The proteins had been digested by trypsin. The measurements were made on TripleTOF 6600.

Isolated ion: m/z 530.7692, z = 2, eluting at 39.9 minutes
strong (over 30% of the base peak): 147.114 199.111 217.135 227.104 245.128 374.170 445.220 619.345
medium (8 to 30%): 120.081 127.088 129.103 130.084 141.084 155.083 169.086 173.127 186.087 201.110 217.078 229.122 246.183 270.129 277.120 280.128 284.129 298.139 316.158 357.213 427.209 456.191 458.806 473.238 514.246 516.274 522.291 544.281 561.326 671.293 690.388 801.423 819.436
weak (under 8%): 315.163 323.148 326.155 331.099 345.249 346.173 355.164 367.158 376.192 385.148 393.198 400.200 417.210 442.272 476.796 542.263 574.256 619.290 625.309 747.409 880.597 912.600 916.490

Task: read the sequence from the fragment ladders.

In neutral form, the 2+ precursor at m/z 530.7692 has a mass of 1059.524 Da.

y ladder (C-terminus first), start = water + proton (19.018):
y1 147.114: +128.096 = K
y2 246.183: +99.069 = V
y4 522.291: +276.108 = maybe E + F; order not shown
y5 619.345: +97.054 = P
y6 690.388: +71.043 = A
y7 819.436: +129.048 = E
y8 916.490: +97.054 = P
Remaining mass between the last y ion and MH+: 144.04 = maybe G + S; order not shown

Putting the steps together: (144.04 Da)PEAP(276.108 Da)VK. This is not a full sequence.

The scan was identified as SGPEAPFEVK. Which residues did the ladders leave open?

The gap of 144.04 is SG, calculated 144.053.
The gap of 276.108 is FE, calculated 276.111.
Total: 1059.524 Da calculated, 1059.524 Da from the precursor.

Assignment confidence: high
Peak identities: imm F 120.081; y1-H2O 129.103; y1-NH3 130.084; y1 147.114; y2 246.183; internal-GPE 284.129; internal-GPEA 355.164; y3-H2O 357.213; internal-FEV 376.192; y4 522.291; internal-PEAPF 542.263; y5 619.345; y6 690.388; y7-H2O 801.423; y7 819.436; y8 916.490